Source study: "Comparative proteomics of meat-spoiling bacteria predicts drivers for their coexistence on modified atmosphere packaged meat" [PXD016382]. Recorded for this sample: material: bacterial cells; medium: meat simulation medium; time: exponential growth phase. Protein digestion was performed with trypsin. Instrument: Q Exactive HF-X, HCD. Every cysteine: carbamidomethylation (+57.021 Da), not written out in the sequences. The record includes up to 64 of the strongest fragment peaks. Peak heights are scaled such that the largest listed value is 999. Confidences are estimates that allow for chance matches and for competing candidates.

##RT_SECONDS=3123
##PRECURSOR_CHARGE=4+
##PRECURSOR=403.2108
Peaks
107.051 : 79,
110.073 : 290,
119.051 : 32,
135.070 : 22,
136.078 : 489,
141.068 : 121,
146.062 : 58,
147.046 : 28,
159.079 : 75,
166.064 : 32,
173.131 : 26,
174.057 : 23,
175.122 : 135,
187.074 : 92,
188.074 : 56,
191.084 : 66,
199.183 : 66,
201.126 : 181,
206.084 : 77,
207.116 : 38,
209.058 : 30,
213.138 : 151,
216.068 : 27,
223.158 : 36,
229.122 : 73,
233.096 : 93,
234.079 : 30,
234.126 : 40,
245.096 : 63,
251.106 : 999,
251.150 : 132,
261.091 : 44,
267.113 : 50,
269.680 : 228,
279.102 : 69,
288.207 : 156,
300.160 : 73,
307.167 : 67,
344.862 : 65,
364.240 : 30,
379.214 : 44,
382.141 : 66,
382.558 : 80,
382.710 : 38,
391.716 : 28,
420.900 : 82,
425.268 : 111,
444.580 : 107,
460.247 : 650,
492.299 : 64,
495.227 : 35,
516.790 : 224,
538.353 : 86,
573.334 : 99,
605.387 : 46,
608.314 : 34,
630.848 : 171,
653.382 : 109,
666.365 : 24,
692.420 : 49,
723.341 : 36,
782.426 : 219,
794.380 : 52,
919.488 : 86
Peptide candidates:
1. DYADLLHEDLHIR (almost certain, 99%)
Modified residues: none
Chemical formula: C71H108N20O23
Share of listed intensity explained: 79%
Bond coverage: 11 of 12
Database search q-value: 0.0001
Taxon: Brochothrix thermosphacta
Explained peaks: 251.11: a2+, 460.25: y7++, 136.08: immonium Y, 110.07: immonium H, 269.68: y4++, 516.79: y8++, 782.43: y6+, 201.13: internal DL-CO, 630.85: y10++, 288.21: y2+, 213.14: y3++, 175.12: y1+, 425.27: y3+, 653.38: y5+, 444.58: y11+++, 573.33: y9++, 187.07: internal AD, 919.49: y7+, 538.35: y4+, 420.90: y10+++, 382.56: y9+++, 159.08: internal AD-CO, 229.12: internal DL, 300.16: internal ADL, 279.10: b2+, 307.17: y7+++, 382.14: internal HED, 344.86: y8+++, 267.11: internal HE, 261.09: b2-H2O+, 382.71: y6-H2O++, 495.23: internal LHED, 364.24: internal LLH, 391.72: y6++, 666.37: y11++